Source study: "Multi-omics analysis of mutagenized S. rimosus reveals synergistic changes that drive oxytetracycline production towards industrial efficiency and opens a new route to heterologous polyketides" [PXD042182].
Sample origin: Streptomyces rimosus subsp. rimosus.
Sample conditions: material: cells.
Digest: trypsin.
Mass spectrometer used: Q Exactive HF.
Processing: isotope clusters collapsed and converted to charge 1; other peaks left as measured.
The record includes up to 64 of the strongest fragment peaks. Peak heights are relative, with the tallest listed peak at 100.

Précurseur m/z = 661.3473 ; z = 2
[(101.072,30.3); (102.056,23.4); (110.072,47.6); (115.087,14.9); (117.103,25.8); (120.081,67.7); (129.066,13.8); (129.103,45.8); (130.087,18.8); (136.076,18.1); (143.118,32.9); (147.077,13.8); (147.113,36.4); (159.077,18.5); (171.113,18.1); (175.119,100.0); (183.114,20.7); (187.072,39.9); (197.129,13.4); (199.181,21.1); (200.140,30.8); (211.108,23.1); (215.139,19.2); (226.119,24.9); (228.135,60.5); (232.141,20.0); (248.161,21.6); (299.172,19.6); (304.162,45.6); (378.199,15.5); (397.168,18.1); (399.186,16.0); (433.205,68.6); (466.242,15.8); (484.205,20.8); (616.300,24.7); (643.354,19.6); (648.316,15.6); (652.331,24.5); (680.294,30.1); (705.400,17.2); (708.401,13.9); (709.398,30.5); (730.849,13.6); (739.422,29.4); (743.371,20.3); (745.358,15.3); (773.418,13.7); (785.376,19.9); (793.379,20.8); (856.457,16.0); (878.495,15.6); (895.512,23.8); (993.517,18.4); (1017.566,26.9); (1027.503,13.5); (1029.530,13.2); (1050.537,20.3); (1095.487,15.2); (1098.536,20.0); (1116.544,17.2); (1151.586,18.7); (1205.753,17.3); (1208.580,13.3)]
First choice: GLTGHINSFFTK [very strong]
Formula: C61H92N16O17
Calculated monoisotopic mass: 1320.6826 Da
Matched intensity: 26%
Cleavages seen: 7 of 11
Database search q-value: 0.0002
Protein's organism: Streptomyces rimosus
Observed mass: 1320.680 Da
Order taken from the database: G1-L2, N7-F10
Identified fragments:
| m/z | ion |
|---|---|
| 120.081 | immonium F |
| 110.072 | immonium H |
| 129.103 | y1-H2O |
| 147.113 | y1 |
| 143.118 | a2 |
| 248.161 | y2 |
| 1050.537 | y9 |
| 743.371 | y6 |
| 130.087 | y1-NH3 |
| 1151.586 | y10 |
| 993.517 | y8 |
| 171.113 | b2 |
| 856.457 | y7 |
| 466.242 | b5 |
| 378.199 | y3-NH3 |